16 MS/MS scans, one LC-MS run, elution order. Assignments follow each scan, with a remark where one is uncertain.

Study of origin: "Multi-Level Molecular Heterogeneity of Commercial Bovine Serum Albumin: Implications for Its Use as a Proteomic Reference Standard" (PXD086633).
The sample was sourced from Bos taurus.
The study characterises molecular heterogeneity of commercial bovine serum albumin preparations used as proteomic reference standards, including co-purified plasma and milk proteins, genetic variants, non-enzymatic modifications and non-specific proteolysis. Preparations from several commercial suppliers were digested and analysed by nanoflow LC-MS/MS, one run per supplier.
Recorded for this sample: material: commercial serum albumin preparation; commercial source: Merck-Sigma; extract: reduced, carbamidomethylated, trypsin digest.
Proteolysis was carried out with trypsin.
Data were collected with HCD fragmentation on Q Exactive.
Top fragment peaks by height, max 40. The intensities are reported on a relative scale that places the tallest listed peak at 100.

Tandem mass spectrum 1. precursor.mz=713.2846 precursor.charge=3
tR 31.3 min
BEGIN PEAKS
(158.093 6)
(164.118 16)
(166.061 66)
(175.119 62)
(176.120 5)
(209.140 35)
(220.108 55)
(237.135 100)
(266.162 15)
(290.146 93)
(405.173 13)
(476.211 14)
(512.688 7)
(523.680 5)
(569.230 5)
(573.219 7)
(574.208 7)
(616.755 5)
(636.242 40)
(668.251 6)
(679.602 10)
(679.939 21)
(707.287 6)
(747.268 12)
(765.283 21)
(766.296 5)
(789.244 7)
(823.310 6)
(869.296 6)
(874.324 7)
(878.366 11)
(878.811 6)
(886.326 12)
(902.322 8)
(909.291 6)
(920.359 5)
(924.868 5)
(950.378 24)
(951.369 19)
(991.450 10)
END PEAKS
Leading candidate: VHKEC(cam)C(cam)HGDLLEC(cam)ADDR with an aluminium ion in place of three protons (+23.958 Da) (unlocalised)
Estimated probability: 90%
Annotated peaks: 158.093 -> y1-NH3, 175.119 -> y1, 209.140 -> a2, 237.135 -> b2, 266.162 -> internal HK, 290.146 -> y2, 405.173 -> y3, 476.211 -> y4, 574.208 -> b9++, 636.242 -> y5, 707.287 -> parent-H2O+++, 747.268 -> y6-H2O, 765.283 -> y6, 823.310 -> b13-NH3++, 878.366 -> y7, 878.811 -> y14-NH3++, 951.369 -> y15++, 991.450 -> y8

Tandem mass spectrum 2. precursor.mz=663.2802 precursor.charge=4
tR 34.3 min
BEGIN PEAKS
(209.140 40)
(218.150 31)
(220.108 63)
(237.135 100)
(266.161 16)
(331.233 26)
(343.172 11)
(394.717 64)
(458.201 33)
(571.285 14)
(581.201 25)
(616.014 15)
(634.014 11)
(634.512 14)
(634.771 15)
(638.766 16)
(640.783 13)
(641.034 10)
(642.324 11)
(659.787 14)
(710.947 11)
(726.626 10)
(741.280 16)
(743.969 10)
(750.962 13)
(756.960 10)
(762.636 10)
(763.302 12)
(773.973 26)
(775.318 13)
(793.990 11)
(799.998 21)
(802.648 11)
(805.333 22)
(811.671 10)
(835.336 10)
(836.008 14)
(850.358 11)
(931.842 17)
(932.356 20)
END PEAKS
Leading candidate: VHKEC(cam)C(cam)HGDLLEC(cam)ADDRADLAK + a calcium ion in place of two protons (+37.947 Da) (site open)
Estimated probability: 40%
Annotated peaks: 209.140 -> a2, 218.150 -> y2, 237.135 -> b2, 266.161 -> internal HK, 331.233 -> y3, 343.172 -> internal DRA, 394.717 -> y7++, 458.201 -> internal ADDR, 581.201 -> b9++, 762.636 -> y19+++, 773.973 -> b19+++, 805.333 -> y20+++, 811.671 -> b20+++, 835.336 -> b21+++, 850.358 -> y15++, 931.842 -> b15++

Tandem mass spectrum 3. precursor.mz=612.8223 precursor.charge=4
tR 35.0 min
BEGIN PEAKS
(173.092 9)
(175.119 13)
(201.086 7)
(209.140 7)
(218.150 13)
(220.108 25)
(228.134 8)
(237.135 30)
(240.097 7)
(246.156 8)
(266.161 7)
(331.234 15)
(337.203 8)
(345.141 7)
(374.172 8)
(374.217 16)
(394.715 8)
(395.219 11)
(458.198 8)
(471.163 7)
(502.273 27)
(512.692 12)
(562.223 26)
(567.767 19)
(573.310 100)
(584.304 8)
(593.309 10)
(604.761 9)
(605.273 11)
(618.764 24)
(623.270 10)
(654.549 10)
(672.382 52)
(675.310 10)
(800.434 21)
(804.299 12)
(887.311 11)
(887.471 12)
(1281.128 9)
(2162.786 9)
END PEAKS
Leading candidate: EATKTAKDALSSVQESQVAQQAR as its M+2 isotope
Estimated probability: 90%
Annotated peaks: 173.092 -> a2, 175.119 -> y1, 201.086 -> b2, 228.134 -> internal VQ, 246.156 -> y2, 345.141 -> internal QES, 374.217 -> y3, 502.273 -> y4, 573.310 -> y5, 584.304 -> b6-H2O, 593.309 -> b12-H2O++, 672.382 -> y6, 800.434 -> y7, 887.471 -> y8

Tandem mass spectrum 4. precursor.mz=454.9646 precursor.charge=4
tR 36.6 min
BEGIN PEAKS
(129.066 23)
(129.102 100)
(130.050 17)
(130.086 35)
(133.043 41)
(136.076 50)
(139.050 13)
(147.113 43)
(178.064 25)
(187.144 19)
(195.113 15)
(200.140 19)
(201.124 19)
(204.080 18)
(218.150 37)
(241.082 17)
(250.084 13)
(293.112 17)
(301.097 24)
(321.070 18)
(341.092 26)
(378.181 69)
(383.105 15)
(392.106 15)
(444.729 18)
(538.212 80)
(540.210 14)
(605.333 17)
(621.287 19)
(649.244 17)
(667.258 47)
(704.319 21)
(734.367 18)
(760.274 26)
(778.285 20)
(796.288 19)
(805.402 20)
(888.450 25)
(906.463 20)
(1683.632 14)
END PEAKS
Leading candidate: LAKEYEATLEEC(cam)C(cam)AK as its M+2 isotope
Estimated probability: 99%
Annotated peaks: 129.102 -> y1-H2O, 130.086 -> y1-NH3, 133.043 -> imm C(cam), 136.076 -> imm Y, 147.113 -> y1, 200.140 -> y2-H2O, 201.124 -> y2-NH3, 218.150 -> y2, 293.112 -> internal EY, 321.070 -> internal C(cam)C(cam), 378.181 -> y3, 392.106 -> internal C(cam)C(cam)A, 444.729 -> b8-H2O++, 538.212 -> y4, 605.333 -> b5, 649.244 -> y5-H2O, 667.258 -> y5, 734.367 -> b6, 778.285 -> y6-H2O, 796.288 -> y6, 805.402 -> b7, 888.450 -> b8-H2O, 906.463 -> b8

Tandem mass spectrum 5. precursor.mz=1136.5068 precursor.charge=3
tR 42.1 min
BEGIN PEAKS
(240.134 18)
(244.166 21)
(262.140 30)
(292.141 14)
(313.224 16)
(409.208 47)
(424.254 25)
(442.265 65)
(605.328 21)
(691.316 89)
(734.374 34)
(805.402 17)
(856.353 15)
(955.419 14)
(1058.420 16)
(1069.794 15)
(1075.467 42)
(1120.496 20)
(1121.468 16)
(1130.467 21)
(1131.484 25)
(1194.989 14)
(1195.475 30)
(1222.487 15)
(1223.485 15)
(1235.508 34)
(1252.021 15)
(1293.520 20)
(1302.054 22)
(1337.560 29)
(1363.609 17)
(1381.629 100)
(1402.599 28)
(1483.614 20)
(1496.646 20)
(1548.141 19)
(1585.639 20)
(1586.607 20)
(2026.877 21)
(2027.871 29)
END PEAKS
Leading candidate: LAKEYEATLEEC(cam)C(cam)AKDDPH(cam)AC(cam)YSTVFDK
Estimated probability: 35%
Annotated peaks: 262.140 -> y2, 292.141 -> internal PH(cam), 313.224 -> b3, 409.208 -> y3, 424.254 -> b4-H2O, 442.265 -> b4, 605.328 -> b5, 691.316 -> y11++, 734.374 -> b6, 805.402 -> b7, 1121.468 -> y18-H2O++, 1130.467 -> y18++, 1194.989 -> y19++, 1293.520 -> y21-NH3++, 1302.054 -> y21++, 1337.560 -> y22++, 1363.609 -> y11-H2O, 1381.629 -> y11, 1483.614 -> y24++, 1496.646 -> y12, 1548.141 -> y25++, 2026.877 -> b17, 2027.871 -> b17 13C

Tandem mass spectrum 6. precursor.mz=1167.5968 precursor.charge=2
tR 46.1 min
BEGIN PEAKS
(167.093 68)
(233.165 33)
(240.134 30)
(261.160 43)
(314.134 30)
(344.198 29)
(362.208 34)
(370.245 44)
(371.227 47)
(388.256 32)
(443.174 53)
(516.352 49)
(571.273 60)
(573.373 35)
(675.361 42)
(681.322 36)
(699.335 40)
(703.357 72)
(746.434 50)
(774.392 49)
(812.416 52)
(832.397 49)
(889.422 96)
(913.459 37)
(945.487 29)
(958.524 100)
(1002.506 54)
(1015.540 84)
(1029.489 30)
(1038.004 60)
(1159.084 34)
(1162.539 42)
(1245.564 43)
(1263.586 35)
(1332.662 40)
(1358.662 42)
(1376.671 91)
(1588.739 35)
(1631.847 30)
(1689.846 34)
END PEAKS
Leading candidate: LFTFH(cam)ADIC(cam)TLPDTEKQIK
Estimated probability: 75%
Annotated peaks: 233.165 -> a2, 261.160 -> b2, 314.134 -> internal PDT, 344.198 -> b3-H2O, 362.208 -> b3, 370.245 -> y3-H2O, 371.227 -> y3-NH3, 388.256 -> y3, 516.352 -> y4, 571.273 -> internal PDTEK, 675.361 -> a5, 699.335 -> internal PDTEKQ, 703.357 -> b5, 746.434 -> y6, 774.392 -> b6, 889.422 -> b7, 913.459 -> y15++, 958.524 -> y8, 1002.506 -> b8, 1029.489 -> b17-NH3++, 1038.004 -> b17++, 1159.084 -> parent-NH3++, 1162.539 -> b9, 1245.564 -> b10-H2O, 1263.586 -> b10, 1358.662 -> b11-H2O, 1376.671 -> b11, 1588.739 -> b13, 1631.847 -> y14

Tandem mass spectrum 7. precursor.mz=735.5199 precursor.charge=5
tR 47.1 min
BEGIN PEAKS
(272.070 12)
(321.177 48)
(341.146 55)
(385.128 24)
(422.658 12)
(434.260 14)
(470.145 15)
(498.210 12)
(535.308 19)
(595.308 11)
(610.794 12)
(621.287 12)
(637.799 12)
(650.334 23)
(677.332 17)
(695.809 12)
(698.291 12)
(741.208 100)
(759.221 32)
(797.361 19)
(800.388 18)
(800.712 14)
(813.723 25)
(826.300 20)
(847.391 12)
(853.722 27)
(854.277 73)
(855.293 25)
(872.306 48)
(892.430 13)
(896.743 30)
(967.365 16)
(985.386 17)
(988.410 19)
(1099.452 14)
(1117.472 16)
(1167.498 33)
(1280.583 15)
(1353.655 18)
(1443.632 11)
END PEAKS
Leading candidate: EC(cam)C(cam)HGDLLEC(cam)ADDRADLAKYIC(cam)DNQDTISSK as its M+1 isotope
Estimated probability: 35%
Alternative assignments: EC(cam)C(cam)HGDLLEC(cam)ADDR(cit)ADLAKYIC(cam)DNQDTISSK, 5%
The extra dalton could be deamidation or an isotope peak.
Annotated peaks for the first candidate: 272.070 -> b2-H2O, 321.177 -> y3, 434.260 -> y4, 470.145 -> internal C(cam)HGD, 535.308 -> y5, 650.334 -> y6, 741.208 -> b6-H2O, 759.221 -> b6, 800.388 -> y21+++, 853.722 -> y22+++, 872.306 -> b7, 892.430 -> y8, 896.743 -> y23+++, 967.365 -> b8-H2O, 985.386 -> b8, 1167.498 -> y10, 1280.583 -> y11, 1443.632 -> y12

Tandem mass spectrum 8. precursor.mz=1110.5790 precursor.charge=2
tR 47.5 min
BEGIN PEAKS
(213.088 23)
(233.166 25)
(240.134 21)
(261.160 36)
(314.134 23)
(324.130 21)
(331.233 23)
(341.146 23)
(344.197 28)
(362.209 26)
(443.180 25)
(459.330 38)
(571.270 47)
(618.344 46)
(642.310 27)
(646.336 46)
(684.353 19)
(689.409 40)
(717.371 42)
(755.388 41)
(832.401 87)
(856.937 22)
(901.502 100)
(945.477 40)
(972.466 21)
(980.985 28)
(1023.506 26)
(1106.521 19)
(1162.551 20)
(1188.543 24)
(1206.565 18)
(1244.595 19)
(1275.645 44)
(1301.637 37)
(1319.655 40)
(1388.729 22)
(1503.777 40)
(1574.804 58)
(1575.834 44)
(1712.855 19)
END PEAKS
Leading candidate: LFTFHADICTLPDTEKQIK
Estimated probability: 90%
Annotated peaks: 213.088 -> internal PD, 233.166 -> a2, 261.160 -> b2, 314.134 -> internal PDT, 324.130 -> internal HAD, 344.197 -> b3-H2O, 362.209 -> b3, 443.180 -> internal PDTE, 571.270 -> internal PDTEK, 618.344 -> a5, 646.336 -> b5, 717.371 -> b6, 832.401 -> b7, 945.477 -> b8, 972.466 -> b17-NH3++, 980.985 -> b17++, 1244.595 -> b11-H2O, 1275.645 -> y11, 1388.729 -> y12, 1503.777 -> y13, 1574.804 -> y14

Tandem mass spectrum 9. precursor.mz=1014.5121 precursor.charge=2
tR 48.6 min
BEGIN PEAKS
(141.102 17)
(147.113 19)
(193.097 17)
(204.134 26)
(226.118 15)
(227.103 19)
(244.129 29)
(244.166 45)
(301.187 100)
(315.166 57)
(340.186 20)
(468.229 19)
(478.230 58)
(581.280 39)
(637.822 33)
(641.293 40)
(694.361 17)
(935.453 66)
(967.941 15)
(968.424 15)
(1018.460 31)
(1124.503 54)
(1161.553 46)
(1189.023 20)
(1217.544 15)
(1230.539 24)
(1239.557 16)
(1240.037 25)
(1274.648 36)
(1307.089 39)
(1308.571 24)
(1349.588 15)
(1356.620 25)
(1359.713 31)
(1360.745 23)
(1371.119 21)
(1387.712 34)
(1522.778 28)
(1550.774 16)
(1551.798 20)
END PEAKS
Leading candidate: RHPYFYAPELLYYAN(-nh3)K
Estimated probability: 75%
Annotated peaks: 147.113 -> y1, 226.118 -> y2-H2O, 227.103 -> y2-NH3, 244.129 -> y2, 315.166 -> y3, 340.186 -> internal PEL, 478.230 -> y4, 581.280 -> b9++, 637.822 -> b10++, 641.293 -> y5, 694.361 -> b11++, 935.453 -> b7, 1161.553 -> b9, 1359.713 -> a11, 1387.712 -> b11, 1522.778 -> a12, 1550.774 -> b12

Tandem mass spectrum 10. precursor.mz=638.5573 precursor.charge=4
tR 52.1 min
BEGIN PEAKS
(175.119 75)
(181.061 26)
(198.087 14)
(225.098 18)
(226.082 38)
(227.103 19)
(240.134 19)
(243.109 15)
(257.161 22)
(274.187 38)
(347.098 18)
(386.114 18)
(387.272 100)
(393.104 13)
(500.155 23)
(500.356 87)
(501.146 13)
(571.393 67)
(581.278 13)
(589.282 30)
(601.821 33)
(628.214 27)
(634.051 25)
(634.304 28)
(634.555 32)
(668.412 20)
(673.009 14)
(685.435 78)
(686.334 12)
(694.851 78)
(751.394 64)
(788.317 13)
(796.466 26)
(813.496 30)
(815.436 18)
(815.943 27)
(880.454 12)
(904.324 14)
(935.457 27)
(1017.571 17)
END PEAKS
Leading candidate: QNC(cam)DQFEKLGEYGFQNALIVR, carrying a sodium ion in place of a proton (+21.982 Da) at an undetermined site
Estimated probability: 90%
Annotated peaks: 175.119 -> y1, 225.098 -> b2-H2O, 226.082 -> b2-NH3, 243.109 -> b2, 257.161 -> y2-NH3, 274.187 -> y2, 386.114 -> b3-NH3, 387.272 -> y3, 500.155 -> b4-H2O, 500.356 -> y4, 501.146 -> b4-NH3, 571.393 -> y5, 628.214 -> b5-H2O, 634.051 -> parent-H2O++++, 634.304 -> parent-NH3++++, 634.555 -> parent-NH3++++ 13C, 668.412 -> y6-NH3, 685.435 -> y6, 686.334 -> y12-NH3++, 694.851 -> y12++, 751.394 -> y13++, 796.466 -> y7-NH3, 813.496 -> y7, 815.436 -> y14++, 815.943 -> y14++ 13C, 904.324 -> b7-H2O

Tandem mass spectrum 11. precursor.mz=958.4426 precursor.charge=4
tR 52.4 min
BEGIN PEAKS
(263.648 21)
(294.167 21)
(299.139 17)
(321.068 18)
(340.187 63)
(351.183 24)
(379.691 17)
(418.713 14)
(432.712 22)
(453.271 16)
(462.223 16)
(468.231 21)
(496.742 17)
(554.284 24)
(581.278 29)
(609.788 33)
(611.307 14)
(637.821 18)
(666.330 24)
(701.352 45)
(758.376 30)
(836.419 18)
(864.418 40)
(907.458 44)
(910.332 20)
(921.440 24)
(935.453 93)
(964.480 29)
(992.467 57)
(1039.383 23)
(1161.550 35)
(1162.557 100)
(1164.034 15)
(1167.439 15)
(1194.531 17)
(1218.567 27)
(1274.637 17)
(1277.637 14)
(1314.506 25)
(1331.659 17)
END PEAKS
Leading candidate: none found

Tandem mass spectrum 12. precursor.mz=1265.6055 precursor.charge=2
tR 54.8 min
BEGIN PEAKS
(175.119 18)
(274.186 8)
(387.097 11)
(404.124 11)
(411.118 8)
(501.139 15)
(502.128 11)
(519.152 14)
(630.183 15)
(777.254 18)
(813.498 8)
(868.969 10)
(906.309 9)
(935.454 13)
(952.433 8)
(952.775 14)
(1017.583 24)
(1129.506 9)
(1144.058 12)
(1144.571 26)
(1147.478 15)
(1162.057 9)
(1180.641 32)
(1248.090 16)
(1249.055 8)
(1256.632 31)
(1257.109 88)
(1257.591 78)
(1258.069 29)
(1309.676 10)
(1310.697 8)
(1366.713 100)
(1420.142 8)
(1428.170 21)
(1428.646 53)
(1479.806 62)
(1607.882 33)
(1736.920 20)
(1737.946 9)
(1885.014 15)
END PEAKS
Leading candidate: QN(deam)C(cam)DQFEKLGEYGFQNALIVR
Estimated probability: 98%
Annotated peaks: 175.119 -> y1, 274.186 -> y2, 387.097 -> b3-NH3, 404.124 -> b3, 501.139 -> b4-H2O, 502.128 -> b4-NH3, 519.152 -> b4, 630.183 -> b5-NH3, 777.254 -> b6-NH3, 813.498 -> y7, 868.969 -> y15++, 906.309 -> b7-NH3, 1017.583 -> y9, 1144.058 -> y19++, 1147.478 -> b9-NH3, 1180.641 -> y10, 1257.109 -> parent-NH3++, 1309.676 -> y11, 1366.713 -> y12, 1479.806 -> y13, 1607.882 -> y14, 1736.920 -> y15

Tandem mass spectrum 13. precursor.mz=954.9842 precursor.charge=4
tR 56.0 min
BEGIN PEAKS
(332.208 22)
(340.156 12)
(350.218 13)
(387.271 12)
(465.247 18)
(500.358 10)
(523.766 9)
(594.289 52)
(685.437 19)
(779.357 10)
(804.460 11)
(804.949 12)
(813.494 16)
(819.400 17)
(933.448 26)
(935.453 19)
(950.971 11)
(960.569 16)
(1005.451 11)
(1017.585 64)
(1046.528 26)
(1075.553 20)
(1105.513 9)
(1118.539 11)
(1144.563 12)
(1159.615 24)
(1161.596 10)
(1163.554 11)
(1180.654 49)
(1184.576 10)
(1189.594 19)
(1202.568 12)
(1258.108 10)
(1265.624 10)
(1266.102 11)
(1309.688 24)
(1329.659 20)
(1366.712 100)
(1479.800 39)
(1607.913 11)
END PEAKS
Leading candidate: HLVDEPQNLIKQNC(cam)DQ(deam)FEKLGEYGFQNALIVR
Estimated probability: 50%
Alternative assignments: HLVDEPQNLIKQN(deam)C(cam)DQFEKLGEYGFQNALIVR, 25%; HLVDEPQNLIKQ(deam)NC(cam)DQFEKLGEYGFQNALIVR, 15%
Too few site-determining ions to place the modification firmly.
Annotated peaks for the first candidate: 332.208 -> b3-H2O, 350.218 -> b3, 387.271 -> y3, 465.247 -> b4, 500.358 -> y4, 523.766 -> b9++, 594.289 -> b5, 685.437 -> y6, 804.460 -> y14++, 813.494 -> y7, 819.400 -> b7, 933.448 -> b8, 960.569 -> y8, 1017.585 -> y9, 1046.528 -> b9, 1105.513 -> b18++, 1144.563 -> y19++, 1159.615 -> b10, 1180.654 -> y10, 1189.594 -> y30+++, 1265.624 -> y21++, 1309.688 -> y11, 1329.659 -> y22++, 1366.712 -> y12, 1479.800 -> y13, 1607.913 -> y14

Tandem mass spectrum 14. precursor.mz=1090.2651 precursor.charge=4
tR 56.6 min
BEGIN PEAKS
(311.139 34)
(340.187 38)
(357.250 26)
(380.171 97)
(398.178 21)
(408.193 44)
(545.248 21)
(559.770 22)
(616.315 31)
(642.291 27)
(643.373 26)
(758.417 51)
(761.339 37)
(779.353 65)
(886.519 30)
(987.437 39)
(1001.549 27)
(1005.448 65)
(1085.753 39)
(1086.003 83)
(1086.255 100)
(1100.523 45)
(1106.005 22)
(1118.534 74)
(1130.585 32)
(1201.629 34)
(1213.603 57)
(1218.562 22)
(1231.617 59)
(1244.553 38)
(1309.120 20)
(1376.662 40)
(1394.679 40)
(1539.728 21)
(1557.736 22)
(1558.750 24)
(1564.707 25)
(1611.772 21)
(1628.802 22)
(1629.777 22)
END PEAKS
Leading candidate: HPYFYAPELLYYANKYN(deam)GVFQEC(cam)C(cam)QAEDKGAC(cam)LLPK
Estimated probability: 30%
Alternative assignments: HPYFYAPELLYYANKYNGVFQEC(cam)C(cam)QAEDKGAC(cam)LLPK as its M+1 isotope, 25%; HPYFYAPELLYYANKYNGVFQ(deam)EC(cam)C(cam)QAEDKGAC(cam)LLPK, 15%; HPYFYAPELLYYANKYNGVFQEC(cam)C(cam)Q(deam)AEDKGAC(cam)LLPK, 15%
Annotated peaks for the first candidate: 311.139 -> internal YF, 340.187 -> internal PEL, 357.250 -> y3, 380.171 -> b3-H2O, 398.178 -> b3, 408.193 -> internal PYF, 545.248 -> b4, 559.770 -> b9++, 616.315 -> b10++, 642.291 -> internal PYFYA, 758.417 -> y7, 761.339 -> b6-H2O, 779.353 -> b6, 886.519 -> y8, 987.437 -> b8-H2O, 1001.549 -> y9, 1005.448 -> b8, 1085.753 -> parent-H2O++++, 1086.003 -> parent-NH3++++, 1086.255 -> parent-NH3++++ 13C, 1100.523 -> b9-H2O, 1118.534 -> b9, 1130.585 -> y10, 1201.629 -> y11, 1213.603 -> b10-H2O, 1231.617 -> b10, 1244.553 -> y21++, 1376.662 -> b11-H2O, 1394.679 -> b11, 1539.728 -> b12-H2O, 1557.736 -> b12, 1558.750 -> b12 13C, 1628.802 -> b13

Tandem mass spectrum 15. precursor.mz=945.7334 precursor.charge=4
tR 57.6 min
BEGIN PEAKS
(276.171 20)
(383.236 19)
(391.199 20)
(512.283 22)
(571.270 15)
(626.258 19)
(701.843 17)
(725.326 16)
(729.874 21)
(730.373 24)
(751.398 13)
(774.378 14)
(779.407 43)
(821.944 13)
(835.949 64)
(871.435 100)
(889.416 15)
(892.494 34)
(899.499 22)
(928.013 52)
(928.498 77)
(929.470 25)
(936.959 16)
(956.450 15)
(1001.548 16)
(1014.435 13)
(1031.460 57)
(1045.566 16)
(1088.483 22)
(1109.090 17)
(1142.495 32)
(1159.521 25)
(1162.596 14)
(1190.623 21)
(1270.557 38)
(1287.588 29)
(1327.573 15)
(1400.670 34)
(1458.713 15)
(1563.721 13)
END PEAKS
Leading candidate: FKDLGEEHFK(cam)GLVLIAFSQYLQQC(cam)PFDEHVK
Estimated probability: 45%
Alternative assignments: FKDLGEEH(cam)FKGLVLIAFSQYLQQC(cam)PFDEHVK, 15%
Too few site-determining ions to place the modification firmly.
Annotated peaks for the first candidate: 276.171 -> b2, 383.236 -> y3, 391.199 -> b3, 512.283 -> y4, 626.258 -> internal PFDEH, 725.326 -> internal PFDEHV, 729.874 -> b12++, 730.373 -> b12++ 13C, 774.378 -> y6, 779.407 -> b13++, 835.949 -> b14++, 871.435 -> y7, 892.494 -> b15++, 928.013 -> b16++, 956.450 -> b8, 1001.548 -> b17++, 1014.435 -> y8-NH3, 1031.460 -> y8, 1109.090 -> b19++, 1142.495 -> y9-NH3, 1159.521 -> y9, 1190.623 -> b20++, 1270.557 -> y10-NH3, 1287.588 -> y10, 1400.670 -> y11, 1563.721 -> y12

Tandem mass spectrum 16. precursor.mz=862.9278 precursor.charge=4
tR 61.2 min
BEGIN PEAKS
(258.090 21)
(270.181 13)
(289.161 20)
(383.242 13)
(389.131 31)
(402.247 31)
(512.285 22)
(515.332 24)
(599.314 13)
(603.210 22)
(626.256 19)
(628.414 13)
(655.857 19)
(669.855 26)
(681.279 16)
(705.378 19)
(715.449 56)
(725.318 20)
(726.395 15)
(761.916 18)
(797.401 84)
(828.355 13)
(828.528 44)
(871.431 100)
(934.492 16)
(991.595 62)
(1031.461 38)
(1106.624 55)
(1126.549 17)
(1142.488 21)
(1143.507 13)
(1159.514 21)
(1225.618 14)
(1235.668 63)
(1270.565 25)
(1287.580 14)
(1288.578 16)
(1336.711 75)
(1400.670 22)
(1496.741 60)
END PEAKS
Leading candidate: DLGEEHFKGLVLIAFSQYLQQC(cam)PFDEHVK as its M+1 isotope
Estimated probability: 50%
Alternative assignments: DLGEEHFKGLVLIAFSQ(deam)YLQQC(cam)PFDEHVK, 35%
The extra dalton could be deamidation or an isotope peak.
Annotated peaks for the first candidate: 270.181 -> internal GLV, 383.242 -> y3, 512.285 -> y4, 626.256 -> internal PFDEH, 669.855 -> b12++, 681.279 -> b6, 726.395 -> b13++, 761.916 -> b14++, 828.355 -> b7, 871.431 -> y7, 934.492 -> b17-NH3++, 1031.461 -> y8, 1126.549 -> b10, 1142.488 -> y9-NH3, 1159.514 -> y9, 1225.618 -> b11, 1270.565 -> y10-NH3, 1287.580 -> y10, 1288.578 -> y10 13C, 1400.670 -> y11